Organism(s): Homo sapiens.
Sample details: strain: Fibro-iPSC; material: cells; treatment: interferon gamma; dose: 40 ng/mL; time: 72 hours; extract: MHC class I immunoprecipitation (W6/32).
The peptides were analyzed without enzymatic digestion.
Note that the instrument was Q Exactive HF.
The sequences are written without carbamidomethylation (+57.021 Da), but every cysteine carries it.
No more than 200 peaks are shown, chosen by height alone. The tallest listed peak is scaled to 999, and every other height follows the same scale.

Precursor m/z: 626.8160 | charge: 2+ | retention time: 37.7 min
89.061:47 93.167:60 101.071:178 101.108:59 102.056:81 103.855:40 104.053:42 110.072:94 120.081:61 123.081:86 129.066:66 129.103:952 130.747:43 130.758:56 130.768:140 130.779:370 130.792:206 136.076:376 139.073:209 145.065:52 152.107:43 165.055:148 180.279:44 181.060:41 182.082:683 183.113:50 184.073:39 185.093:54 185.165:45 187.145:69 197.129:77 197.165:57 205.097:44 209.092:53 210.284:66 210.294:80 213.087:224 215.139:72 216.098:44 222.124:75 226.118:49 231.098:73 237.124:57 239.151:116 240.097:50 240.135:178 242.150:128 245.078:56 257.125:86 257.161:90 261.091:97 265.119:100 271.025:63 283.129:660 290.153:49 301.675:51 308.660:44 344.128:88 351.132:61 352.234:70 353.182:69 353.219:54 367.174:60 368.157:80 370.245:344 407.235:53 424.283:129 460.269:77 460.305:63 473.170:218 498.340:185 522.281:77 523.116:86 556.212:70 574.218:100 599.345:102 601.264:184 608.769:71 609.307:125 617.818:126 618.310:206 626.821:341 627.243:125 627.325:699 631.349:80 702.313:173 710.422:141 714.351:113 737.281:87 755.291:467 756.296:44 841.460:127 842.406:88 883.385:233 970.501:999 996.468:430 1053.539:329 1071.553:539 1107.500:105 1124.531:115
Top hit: KQIKPDMETY
P(correct): 0.99
Next best: none
Chemical formula: C55H89N13O18S; Calculated mass: 1251.6169 Da; Explained intensity: 54%; Bond coverage: 8 of 9; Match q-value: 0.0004; Protein match: Pre-mRNA-splicing factor SYF2 (SYF2, O95926); Protein positions: 140-149; Residues whose order the peaks leave open: P5-D6
Fragment assignments:
182.082,y1
283.129,y2
755.291,y6
883.385,y7
996.468,y8
1124.531,y9
257.161,b2
370.245,b3
498.340,b4
710.422,b6
841.460,b7
970.501,b8
1071.553,b9
265.119,y2-H2O
737.281,y6-H2O
1107.500,y9-NH3
239.151,b2-H2O
240.135,b2-NH3
352.234,b3-H2O
353.219,b3-NH3
1053.539,b9-H2O
101.108,a1
626.821,prec++
185.093,int. PD-CO
213.087,int. PD
231.098,int. ET
242.150,int. QI
261.091,int. ME
344.128,int. PDM
473.170,int. PDME
574.218,int. PDMET
101.071,imm Q
102.056,imm E
104.053,imm M
136.076,imm Y
756.296,y6 isotope